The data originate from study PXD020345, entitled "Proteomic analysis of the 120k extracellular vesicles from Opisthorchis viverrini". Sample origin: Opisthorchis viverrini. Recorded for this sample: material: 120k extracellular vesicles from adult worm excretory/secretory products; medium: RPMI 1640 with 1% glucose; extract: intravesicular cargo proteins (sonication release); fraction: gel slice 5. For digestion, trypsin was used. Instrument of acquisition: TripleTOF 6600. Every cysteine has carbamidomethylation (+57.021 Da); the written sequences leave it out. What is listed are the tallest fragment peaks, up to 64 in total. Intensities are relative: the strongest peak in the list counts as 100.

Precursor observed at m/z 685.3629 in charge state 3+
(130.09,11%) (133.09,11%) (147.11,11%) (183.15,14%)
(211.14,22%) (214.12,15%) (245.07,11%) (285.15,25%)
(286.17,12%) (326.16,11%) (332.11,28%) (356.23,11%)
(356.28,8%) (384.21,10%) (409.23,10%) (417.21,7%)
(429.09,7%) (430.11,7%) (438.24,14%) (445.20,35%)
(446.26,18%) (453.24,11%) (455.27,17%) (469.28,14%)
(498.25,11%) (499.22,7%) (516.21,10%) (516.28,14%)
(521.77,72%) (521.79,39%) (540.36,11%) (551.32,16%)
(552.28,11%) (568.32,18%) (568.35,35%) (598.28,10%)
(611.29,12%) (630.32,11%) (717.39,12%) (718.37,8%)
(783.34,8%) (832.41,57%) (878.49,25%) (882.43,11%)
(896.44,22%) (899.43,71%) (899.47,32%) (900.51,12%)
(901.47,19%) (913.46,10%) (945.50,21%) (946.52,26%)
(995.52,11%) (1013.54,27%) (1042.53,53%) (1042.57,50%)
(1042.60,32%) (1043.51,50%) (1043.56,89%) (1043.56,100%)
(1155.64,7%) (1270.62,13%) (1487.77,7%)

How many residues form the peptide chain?
The peptide is 19 residues long.

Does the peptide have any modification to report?
Modifications to report: none.

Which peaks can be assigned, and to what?
| m/z | ion |
|---|---|
| 147.11 | y1 |
| 446.26 | y3 |
| 717.39 | y6 |
| 832.41 | y7 |
| 945.50 | y8 |
| 1042.57 | y9 |
| 521.77 | y9(2+) |
| 1155.64 | y10 |
| 1270.62 | y11 |
| 214.12 | b2 |
| 285.15 | b3 |
| 384.21 | b4 |
| 455.27 | b5 |
| 568.35 | b6 |
| 899.43 | b9 |
| 130.09 | y1-NH3 |
| 286.17 | y5-NH3(2+) |
| 438.24 | b5-NH3 |
| 551.32 | b6-NH3 |
| 882.43 | b9-NH3 |
| 995.52 | b10-NH3 |
| 356.23 | a4 |
| 332.11 | SED internal |
| 445.20 | LSED internal |

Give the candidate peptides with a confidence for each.
VNAVALSEDIPLDEAAWIK (confidence 99%)

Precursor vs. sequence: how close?
The error is -3.1 ppm, given a calculated m/z of 685.3650.